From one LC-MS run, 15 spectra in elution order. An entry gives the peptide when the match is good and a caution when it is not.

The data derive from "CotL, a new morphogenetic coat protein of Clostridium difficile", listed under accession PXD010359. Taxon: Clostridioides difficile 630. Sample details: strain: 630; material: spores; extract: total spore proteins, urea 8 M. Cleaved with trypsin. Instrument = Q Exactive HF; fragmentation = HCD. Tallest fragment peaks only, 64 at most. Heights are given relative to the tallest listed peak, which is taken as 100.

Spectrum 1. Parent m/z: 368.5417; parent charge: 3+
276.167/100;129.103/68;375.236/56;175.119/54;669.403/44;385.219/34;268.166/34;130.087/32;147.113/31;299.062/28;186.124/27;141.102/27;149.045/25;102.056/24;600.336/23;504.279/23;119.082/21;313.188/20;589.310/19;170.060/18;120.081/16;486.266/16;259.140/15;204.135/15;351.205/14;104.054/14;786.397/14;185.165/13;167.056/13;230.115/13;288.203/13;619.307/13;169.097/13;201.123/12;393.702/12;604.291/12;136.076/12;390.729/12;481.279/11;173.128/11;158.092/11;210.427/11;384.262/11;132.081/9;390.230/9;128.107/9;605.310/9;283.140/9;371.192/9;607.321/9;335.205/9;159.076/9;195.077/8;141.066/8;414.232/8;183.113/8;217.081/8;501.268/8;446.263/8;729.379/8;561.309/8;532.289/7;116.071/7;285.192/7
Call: [Carbamidomethyl]-VKVTDEVTR (confidence 50%); VK[Carbamidomethyl]VTDEVTR (confidence 25%)
The peaks do not settle the modification site.
Peak identities (first sequence): 102.056 = immonium E; 129.103 = a1; 158.092 = y1-17; 175.119 = y1; 259.140 = y2-17; 268.166 = b2-17; 276.167 = y2; 285.192 = b2; 375.236 = y3; 384.262 = b3; 486.266 = y4-18; 504.279 = y4; 600.336 = b5; 619.307 = y5; 729.379 = b6

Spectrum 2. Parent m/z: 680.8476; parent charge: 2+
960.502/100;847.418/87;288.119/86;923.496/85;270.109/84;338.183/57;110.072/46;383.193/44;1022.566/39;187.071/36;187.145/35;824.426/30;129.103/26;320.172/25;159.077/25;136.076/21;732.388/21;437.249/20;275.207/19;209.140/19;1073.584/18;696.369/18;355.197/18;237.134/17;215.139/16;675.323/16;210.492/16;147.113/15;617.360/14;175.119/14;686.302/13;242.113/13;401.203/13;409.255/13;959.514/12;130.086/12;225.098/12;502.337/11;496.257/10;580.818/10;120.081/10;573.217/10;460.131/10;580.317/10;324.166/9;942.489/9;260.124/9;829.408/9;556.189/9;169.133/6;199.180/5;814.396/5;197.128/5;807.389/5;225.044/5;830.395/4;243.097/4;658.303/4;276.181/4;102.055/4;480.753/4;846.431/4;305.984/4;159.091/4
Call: DATILN[Deamidated]DDNIKK (confidence 99%)
Protein match: PTS system, glucose-like IIBC component (CD630_30890, Q184S5); Protein positions: 422-433; Order not fixed by the main ion series: D1-A2, N9-I10
Peak identities: 129.103 = y1-18; 130.086 = y1-17; 147.113 = y1; 159.077 = a2; 187.071 = b2; 187.145 = int(TI-28); 197.128 = int(TI-18); 215.139 = int(TI); 260.124 = a3; 270.109 = b3-18; 275.207 = y2; 288.119 = b3; 383.193 = b4-18; 401.203 = b4; 460.131 = int(N[Deamidated]DDN); 480.753 = y8^2; 502.337 = y4; 617.360 = y5; 732.388 = y6; 829.408 = y7-18; 830.395 = y7-17; 847.418 = y7; 942.489 = y8-18; 960.502 = y8; 1073.584 = y9

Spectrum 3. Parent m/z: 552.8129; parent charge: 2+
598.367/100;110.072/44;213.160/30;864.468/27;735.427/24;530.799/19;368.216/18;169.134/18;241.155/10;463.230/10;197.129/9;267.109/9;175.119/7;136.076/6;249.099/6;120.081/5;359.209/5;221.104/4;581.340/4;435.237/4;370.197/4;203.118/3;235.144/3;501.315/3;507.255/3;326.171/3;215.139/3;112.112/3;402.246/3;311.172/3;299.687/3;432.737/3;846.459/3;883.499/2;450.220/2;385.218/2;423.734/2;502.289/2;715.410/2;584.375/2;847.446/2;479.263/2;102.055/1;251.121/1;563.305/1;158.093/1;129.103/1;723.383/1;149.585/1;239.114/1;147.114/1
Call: [Delta:H(2)C(2)]-TLEHPVNIR (confidence 40%)
Peak identities: 102.055 = immonium E; 110.072 = immonium H; 158.093 = y1-17; 169.134 = int(PV-28); 175.119 = y1; 197.129 = int(PV); 213.160 = a2; 239.114 = int(EH-28); 241.155 = b2; 249.099 = int(EH-18); 267.109 = int(EH); 299.687 = y5^2; 311.172 = int(PVN); 368.216 = y6^2; 370.197 = b3; 385.218 = y3-17; 402.246 = y3; 423.734 = y7-18^2; 432.737 = y7^2; 463.230 = int(EHPV); 479.263 = a4; 501.315 = y4; 507.255 = b4; 581.340 = y5-17; 598.367 = y5; 735.427 = y6; 846.459 = y7-18; 847.446 = y7-17; 864.468 = y7

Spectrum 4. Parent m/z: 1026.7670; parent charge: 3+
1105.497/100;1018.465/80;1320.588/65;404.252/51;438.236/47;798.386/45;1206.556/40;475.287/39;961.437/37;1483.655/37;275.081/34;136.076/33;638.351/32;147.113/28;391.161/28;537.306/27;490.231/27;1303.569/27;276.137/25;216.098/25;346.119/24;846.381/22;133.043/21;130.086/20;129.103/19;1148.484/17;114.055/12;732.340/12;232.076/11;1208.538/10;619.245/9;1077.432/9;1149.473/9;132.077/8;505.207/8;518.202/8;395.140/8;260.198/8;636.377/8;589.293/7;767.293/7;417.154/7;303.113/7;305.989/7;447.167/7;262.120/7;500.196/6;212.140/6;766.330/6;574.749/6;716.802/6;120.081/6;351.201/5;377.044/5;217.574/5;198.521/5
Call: M[Oxidation]KN[Deamidated]NNLNC[Carbamidomethyl]AATNC[Carbamidomethyl]AYNTSGYC[Carbamidomethyl]YAGSIK isolated at M+1 (confidence 60%); M[Oxidation]KNN[Deamidated]NLNC[Carbamidomethyl]AATNC[Carbamidomethyl]AYNTSGYC[Carbamidomethyl]YAGSIK isolated at M+1 (confidence 25%)
Protein match: DUF1540 domain-containing protein (CD630_23750, Q185P6); Protein positions: 1-27
Peak identities (first sequence): 129.103 = y1-18; 130.086 = y1-17; 133.043 = immonium C(cam); 136.076 = immonium Y; 147.113 = y1; 212.140 = b2-64; 216.098 = int(TN); 232.076 = int(C[Carbamidomethyl]A); 260.198 = y2; 275.081 = int(NC[Carbamidomethyl]); 276.137 = b2; 303.113 = int(C[Carbamidomethyl]AA); 346.119 = int(NC[Carbamidomethyl]A); 391.161 = b3; 395.140 = int(C[Carbamidomethyl]AY); 404.252 = y4; 417.154 = int(NC[Carbamidomethyl]AA); 447.167 = int(ATNC[Carbamidomethyl]); 475.287 = y5; 505.207 = b4; 574.749 = b10^2; 619.245 = b5; 638.351 = y6; 732.340 = b6; 798.386 = y7; 846.381 = b7; 961.437 = y8; 1018.465 = y9; 1077.432 = b9; 1105.497 = y10; 1148.484 = b10; 1206.556 = y11; 1303.569 = y12-17; 1320.588 = y12; 1483.655 = y13

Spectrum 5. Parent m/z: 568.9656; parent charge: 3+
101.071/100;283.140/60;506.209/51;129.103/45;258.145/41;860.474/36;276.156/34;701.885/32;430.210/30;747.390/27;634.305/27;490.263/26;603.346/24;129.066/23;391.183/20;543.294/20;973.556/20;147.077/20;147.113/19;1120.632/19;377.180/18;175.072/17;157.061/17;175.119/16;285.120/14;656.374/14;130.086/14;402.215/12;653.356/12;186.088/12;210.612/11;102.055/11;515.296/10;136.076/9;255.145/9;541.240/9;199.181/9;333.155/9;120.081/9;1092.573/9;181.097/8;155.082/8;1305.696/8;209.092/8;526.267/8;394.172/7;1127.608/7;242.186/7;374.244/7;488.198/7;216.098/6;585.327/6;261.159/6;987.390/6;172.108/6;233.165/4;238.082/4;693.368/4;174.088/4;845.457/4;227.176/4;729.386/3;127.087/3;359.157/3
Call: SSQPGQFIIIKN[Deamidated]DEK (confidence 99%)
Protein match: Ferredoxin--NADP(+) reductase subunit alpha (CD630_15360, Q18C55); Protein positions: 28-42; Order not fixed by the main ion series: G5-Q6
Peak identities: 101.071 = immonium Q; 102.055 = immonium E; 120.081 = immonium F; 127.087 = int(PG-28); 129.103 = y1-18; 130.086 = y1-17; 147.077 = a2; 147.113 = y1; 155.082 = int(PG); 157.061 = b2-18; 175.072 = b2; 186.088 = int(GQ); 199.181 = int(II-28); 216.098 = int(SQ); 227.176 = int(II); 233.165 = int(FI-28); 242.186 = int(IK); 258.145 = y2-18; 261.159 = int(FI); 276.156 = y2; 283.140 = int(QPG); 285.120 = b3-18; 333.155 = int(GQF); 359.157 = int(KN[Deamidated]D); 374.244 = int(FII); 391.183 = y3; 430.210 = int(PGQF); 488.198 = y4-18; 506.209 = y4; 543.294 = int(PGQFI); 634.305 = y5; 653.356 = y11^2; 656.374 = int(PGQFII); 693.368 = y12-17^2; 701.885 = y12^2; 729.386 = y6-18; 747.390 = y6; 860.474 = y7; 973.556 = y8; 1120.632 = y9; 1305.696 = y11

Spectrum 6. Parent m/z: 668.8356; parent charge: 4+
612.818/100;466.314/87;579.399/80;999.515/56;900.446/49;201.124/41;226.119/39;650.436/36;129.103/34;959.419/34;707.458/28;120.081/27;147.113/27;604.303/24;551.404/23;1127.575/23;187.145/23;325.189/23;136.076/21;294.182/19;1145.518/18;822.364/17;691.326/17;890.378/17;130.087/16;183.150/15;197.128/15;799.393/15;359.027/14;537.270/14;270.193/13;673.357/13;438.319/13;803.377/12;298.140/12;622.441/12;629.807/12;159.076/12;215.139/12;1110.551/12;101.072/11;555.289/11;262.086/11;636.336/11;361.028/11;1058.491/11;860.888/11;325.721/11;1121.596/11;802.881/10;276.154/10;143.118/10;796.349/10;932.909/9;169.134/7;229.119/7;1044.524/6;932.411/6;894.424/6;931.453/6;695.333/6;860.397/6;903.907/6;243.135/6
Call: RIPVIAGTGSN[Deamidated]NTMLSVHMSQEAEK isolated at M+1 (confidence 60%); RIPVIAGTGSNN[Deamidated]TMLSVHMSQEAEK isolated at M+1 (confidence 30%)
Protein match: 4-hydroxy-tetrahydrodipicolinate synthase (dapA2, Q17ZW8); Protein positions: 71-95
Peak identities (first sequence): 101.072 = immonium Q; 129.103 = y1-18; 130.087 = y1-17; 147.113 = y1; 270.193 = b2; 276.154 = y2; 325.721 = b6^2; 438.319 = a4; 466.314 = b4; 551.404 = a5; 579.399 = b5; 604.303 = y5; 622.441 = a6; 629.807 = y11^2; 650.436 = b6; 691.326 = y6; 695.333 = y12^2; 707.458 = b7; 799.393 = b23^3; 802.881 = y14^2; 803.377 = y14^2 isotope; 822.364 = y7; 860.397 = y15^2; 903.907 = y16^2; 932.411 = y17^2; 932.909 = y17^2 isotope; 959.419 = y8; 1058.491 = y9; 1145.518 = y10

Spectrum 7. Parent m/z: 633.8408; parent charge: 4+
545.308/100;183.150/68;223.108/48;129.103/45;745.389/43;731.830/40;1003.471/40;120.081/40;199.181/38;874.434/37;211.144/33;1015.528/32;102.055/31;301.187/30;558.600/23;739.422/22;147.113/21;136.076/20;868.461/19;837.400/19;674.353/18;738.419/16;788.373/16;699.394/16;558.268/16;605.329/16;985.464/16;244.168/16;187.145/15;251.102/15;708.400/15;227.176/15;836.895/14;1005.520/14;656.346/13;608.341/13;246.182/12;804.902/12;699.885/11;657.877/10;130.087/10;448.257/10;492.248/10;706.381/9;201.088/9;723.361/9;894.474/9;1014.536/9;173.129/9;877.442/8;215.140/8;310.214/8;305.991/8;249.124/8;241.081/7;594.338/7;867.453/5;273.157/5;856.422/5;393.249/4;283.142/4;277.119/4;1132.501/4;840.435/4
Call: KAYELTGNKPIVTIEEAEPFGPK isolated at M+1 (confidence 99%)
Protein match: Dipicolinate synthase subunit B (spoVFB, Q184F7); Protein positions: 60-82; Order not fixed by the main ion series: K1-E4, G7-N8, K9-I11
Peak identities: 102.055 = immonium E; 120.081 = immonium F; 129.103 = y1-18; 130.087 = y1-17; 136.076 = immonium Y; 147.113 = y1; 183.150 = int(PI-28); 187.145 = int(LT-28); 201.088 = int(EA); 211.144 = int(PI); 215.140 = int(LT); 244.168 = y2; 273.157 = y5^2; 301.187 = y3; 310.214 = int(PIV); 448.257 = y4; 492.248 = b4; 545.308 = y5; 605.329 = b5; 608.341 = b11^2; 656.346 = y6-18; 657.877 = b12^2; 674.353 = y6; 699.394 = b13-18^2; 699.885 = b13-17^2; 706.381 = b6; 708.400 = b13^2; 745.389 = y7; 856.422 = y8-18; 874.434 = y8; 877.442 = b8; 985.464 = y9-18; 1003.471 = y9

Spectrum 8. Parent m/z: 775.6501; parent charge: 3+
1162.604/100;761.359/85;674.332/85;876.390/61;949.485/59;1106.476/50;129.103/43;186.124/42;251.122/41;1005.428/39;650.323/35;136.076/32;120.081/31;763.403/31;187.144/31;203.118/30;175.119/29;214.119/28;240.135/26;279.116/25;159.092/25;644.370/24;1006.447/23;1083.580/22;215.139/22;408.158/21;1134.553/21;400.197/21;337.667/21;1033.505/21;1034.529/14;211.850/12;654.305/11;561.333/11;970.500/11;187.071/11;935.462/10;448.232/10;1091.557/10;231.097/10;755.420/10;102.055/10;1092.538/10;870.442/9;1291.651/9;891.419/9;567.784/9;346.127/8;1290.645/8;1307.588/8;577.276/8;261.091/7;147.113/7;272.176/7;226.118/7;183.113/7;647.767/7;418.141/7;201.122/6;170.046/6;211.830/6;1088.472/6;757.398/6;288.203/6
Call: FMEMYC[Carbamidomethyl]AGEVTEDSPEC[Carbamidomethyl]LR isolated at M+1 (confidence 99%)
Protein match: Proline iminopeptidase (pip, Q184M8); Protein positions: 177-195; Order not fixed by the main ion series: F1-M2, M4-V10
Peak identities: 102.055 = immonium E; 120.081 = immonium F; 136.076 = immonium Y; 175.119 = y1; 251.122 = a2; 279.116 = b2; 288.203 = y2; 337.667 = y5^2; 346.127 = int(TED); 408.158 = b3; 418.141 = int(C[Carbamidomethyl]AGE); 448.232 = y3; 577.276 = y4; 674.332 = y5; 761.359 = y6; 876.390 = y7; 1005.428 = y8; 1088.472 = y9-18; 1106.476 = y9

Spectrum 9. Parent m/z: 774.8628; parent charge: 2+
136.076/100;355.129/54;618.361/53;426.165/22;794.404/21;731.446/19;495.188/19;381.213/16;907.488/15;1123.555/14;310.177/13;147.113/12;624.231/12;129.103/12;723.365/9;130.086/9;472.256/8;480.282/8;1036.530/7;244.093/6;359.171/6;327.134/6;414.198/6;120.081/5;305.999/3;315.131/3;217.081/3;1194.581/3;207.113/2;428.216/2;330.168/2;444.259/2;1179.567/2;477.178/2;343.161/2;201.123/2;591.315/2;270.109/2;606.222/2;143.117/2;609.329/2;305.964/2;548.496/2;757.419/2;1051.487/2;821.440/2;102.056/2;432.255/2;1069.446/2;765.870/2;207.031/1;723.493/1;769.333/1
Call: [Formyl]-YYASEIANEVAYK (confidence 85%)
Protein match: Acyl-CoA dehydrogenase, short-chain specific (acdB, Q188I5); Protein positions: 319-331; Order not fixed by the main ion series: Y1-Y2
Peak identities: 102.056 = immonium E; 129.103 = y1-18; 130.086 = y1-17; 136.076 = immonium Y; 147.113 = y1; 217.081 = int(SE); 244.093 = int(NE); 310.177 = y2; 315.131 = int(ANE); 327.134 = a2; 330.168 = int(SEI); 343.161 = int(NEV); 355.129 = b2; 381.213 = y3; 414.198 = int(ANEV); 426.165 = b3; 428.216 = int(EIAN); 480.282 = y4; 495.188 = b4-18; 591.315 = y5-18; 609.329 = y5; 624.231 = b5-18; 723.365 = y6; 794.404 = y7; 907.488 = y8; 1036.530 = y9; 1069.446 = b9; 1123.555 = y10

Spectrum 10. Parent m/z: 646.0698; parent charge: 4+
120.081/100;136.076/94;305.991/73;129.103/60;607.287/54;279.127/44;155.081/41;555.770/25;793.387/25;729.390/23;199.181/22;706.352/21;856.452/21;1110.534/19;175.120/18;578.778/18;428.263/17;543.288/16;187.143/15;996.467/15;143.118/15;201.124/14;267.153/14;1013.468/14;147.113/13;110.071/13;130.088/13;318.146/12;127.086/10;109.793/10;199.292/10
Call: KHQANLFDSDLSLPGYSVDAM[Oxidation]VR isolated at M+2 (confidence 90%)
Protein match: Peroxiredoxin (cotE, Q18BV5); Protein positions: 565-587; Order not fixed by the main ion series: K1-D10, L11-L13, G15-Y16, D19-V22
Peak identities: 110.071 = immonium H; 120.081 = immonium F; 127.086 = int(PG-28); 136.076 = immonium Y; 155.081 = int(PG); 175.120 = y1; 201.124 = int(LS); 318.146 = int(PGY); 428.263 = y4-64; 543.288 = y5-64; 555.770 = y10^2; 578.778 = b10^2; 607.287 = y5; 706.352 = y6; 729.390 = y7-64; 793.387 = y7; 1013.468 = y9; 1110.534 = y10

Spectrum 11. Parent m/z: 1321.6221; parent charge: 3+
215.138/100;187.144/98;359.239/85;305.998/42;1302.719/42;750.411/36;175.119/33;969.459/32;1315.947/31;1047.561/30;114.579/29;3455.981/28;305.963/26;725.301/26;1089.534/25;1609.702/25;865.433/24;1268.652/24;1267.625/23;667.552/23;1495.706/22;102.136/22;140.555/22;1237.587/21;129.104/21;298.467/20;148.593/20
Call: TLVTC[Carbamidomethyl]DSFGSHYSNDKIVNTLDEDEEKDYLDALR (confidence 40%); TLVTC[Carbamidomethyl]DSFGSHYSNDKIVNTLDENEEKDYLDALR isolated at M+1 (confidence 20%)
The evidence is split between these peptides.
Peak identities (first sequence): 175.119 = y1; 187.144 = a2; 215.138 = b2; 359.239 = y3; 750.411 = y6; 865.433 = y7; 1315.947 = precursor-17^3; 1495.706 = y12

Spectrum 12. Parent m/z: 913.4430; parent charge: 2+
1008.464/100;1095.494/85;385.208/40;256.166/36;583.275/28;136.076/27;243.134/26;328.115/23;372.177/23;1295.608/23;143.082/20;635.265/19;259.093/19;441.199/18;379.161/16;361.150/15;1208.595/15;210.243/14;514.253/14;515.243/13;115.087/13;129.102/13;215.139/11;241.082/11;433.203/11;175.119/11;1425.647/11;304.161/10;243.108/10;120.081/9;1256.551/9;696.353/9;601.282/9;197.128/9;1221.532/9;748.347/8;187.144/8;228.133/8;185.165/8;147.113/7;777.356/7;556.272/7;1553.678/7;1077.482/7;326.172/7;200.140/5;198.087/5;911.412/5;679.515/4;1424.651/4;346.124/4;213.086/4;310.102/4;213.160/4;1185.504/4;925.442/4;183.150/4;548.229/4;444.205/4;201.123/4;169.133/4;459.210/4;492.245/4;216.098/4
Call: unassigned

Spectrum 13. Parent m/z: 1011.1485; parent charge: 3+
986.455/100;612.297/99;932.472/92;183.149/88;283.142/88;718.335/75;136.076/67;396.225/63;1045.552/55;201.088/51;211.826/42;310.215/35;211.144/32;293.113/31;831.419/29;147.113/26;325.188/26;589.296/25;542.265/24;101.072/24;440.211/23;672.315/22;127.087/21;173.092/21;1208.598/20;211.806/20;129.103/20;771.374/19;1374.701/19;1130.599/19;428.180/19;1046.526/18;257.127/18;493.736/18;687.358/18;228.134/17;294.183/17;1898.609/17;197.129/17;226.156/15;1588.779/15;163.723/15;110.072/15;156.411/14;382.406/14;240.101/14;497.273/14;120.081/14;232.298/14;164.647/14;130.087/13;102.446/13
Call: DGSPITTPSQDMVLGC[Carbamidomethyl]YYLTIEAQDGAK isolated at M+1 (confidence 90%)
Protein match: DNA-directed RNA polymerase subunit beta' (rpoC, Q18CF3); Protein positions: 484-511; Order not fixed by the main ion series: D1-T7, P8-Y17, A23-A27
Peak identities: 101.072 = immonium Q; 129.103 = y1-18; 130.087 = y1-17; 136.076 = immonium Y; 147.113 = y1; 428.180 = int(PSQD); 589.296 = y6; 672.315 = b7; 718.335 = y7; 831.419 = y8; 932.472 = y9; 1045.552 = y10; 1208.598 = y11

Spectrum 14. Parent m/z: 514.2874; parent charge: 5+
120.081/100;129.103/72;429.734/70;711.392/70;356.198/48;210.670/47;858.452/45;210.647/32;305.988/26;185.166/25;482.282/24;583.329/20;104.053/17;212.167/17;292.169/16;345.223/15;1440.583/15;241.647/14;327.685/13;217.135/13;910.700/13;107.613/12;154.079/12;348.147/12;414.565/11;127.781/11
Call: VIKDAIDEIKPEIMLFGATHIGR isolated at M+1 (confidence 90%)
Protein match: Alpha-subunit of electron transfer flavoprotein (etfA1, Q188I8); Protein positions: 89-111; Order not fixed by the main ion series: V1-L15, I21-R23
Peak identities: 104.053 = immonium M; 120.081 = immonium F; 185.166 = a2; 241.647 = y4^2; 292.169 = y5^2; 327.685 = y6^2; 345.223 = y3; 356.198 = y7^2; 429.734 = y8^2; 482.282 = y4; 583.329 = y5; 711.392 = y7; 858.452 = y8

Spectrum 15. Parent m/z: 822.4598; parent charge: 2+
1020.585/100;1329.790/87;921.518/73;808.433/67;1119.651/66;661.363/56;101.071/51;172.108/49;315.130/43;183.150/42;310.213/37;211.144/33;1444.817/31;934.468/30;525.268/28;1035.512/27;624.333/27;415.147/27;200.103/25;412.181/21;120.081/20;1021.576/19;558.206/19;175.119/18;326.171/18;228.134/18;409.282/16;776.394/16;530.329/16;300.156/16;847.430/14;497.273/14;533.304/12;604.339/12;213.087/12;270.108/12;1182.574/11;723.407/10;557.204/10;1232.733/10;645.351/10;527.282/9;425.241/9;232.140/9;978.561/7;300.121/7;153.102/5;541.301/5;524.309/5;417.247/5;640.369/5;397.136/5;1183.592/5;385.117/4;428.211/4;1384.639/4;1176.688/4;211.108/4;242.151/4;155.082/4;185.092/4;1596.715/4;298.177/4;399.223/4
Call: [Carbamidomethyl]-AADPIVVLFGATSIGR (confidence 75%)
Peak identities: 101.071 = a1; 120.081 = immonium F; 172.108 = a2; 175.119 = y1; 183.150 = int(PI-28); 185.092 = int(DP-28); 200.103 = b2; 211.144 = int(PI); 213.087 = int(DP); 232.140 = y2; 310.213 = int(PIV); 315.130 = b3; 326.171 = int(DPI); 409.282 = int(PIVV); 412.181 = b4; 417.247 = int(VLFG); 425.241 = int(DPIV); 497.273 = a5; 525.268 = b5; 533.304 = y5; 604.339 = y6; 624.333 = b6; 661.363 = y7; 723.407 = b7; 808.433 = y8; 921.518 = y9; 1020.585 = y10; 1119.651 = y11; 1232.733 = y12; 1329.790 = y13; 1444.817 = y14